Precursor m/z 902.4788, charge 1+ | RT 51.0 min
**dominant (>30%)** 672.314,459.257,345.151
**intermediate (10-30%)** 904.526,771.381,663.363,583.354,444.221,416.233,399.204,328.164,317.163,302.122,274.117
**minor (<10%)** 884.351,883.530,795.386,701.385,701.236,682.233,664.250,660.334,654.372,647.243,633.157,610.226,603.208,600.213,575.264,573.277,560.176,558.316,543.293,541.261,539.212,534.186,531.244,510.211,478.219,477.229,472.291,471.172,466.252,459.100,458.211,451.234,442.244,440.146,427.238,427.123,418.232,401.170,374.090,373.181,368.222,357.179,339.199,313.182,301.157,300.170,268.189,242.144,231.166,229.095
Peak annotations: internal PM = 229.10, y2 = 231.17, internal AAV = 242.14, b3 = 274.12, a4 = 317.16, internal VPM = 328.16, internal AAVP = 339.20, b4 = 345.15, internal MAAV = 373.18, internal AVPM = 399.20, b5 = 444.22, y4 = 459.26, b6 = 541.26, y5 = 558.32, b7 = 672.31, b8 = 771.38
Proposed sequence: AMAAVPMVL (0.99)
Mods: none
Chemical formula: C40H71N9O10S2
Calculated mass: 901.4765 Da
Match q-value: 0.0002
Protein match: Interferon alpha-inducible protein 27, mitochondrial (IFI27, P40305)
Position in protein: 43-51
Protein's organism: Homo sapiens

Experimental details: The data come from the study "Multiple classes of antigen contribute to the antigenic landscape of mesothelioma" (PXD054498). Sample from Homo sapiens. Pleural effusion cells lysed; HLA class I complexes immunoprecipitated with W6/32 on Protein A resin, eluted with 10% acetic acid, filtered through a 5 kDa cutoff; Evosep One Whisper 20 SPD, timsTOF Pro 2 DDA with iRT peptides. Sample conditions: material: pleural effusion cells; clinical group: epithelioid malignant pleural mesothelioma; extract: HLA class I peptides (W6/32 immunoprecipitation). These peptides were analyzed without prior protease digestion. Spectra from Bruker Daltonics timsTOF series.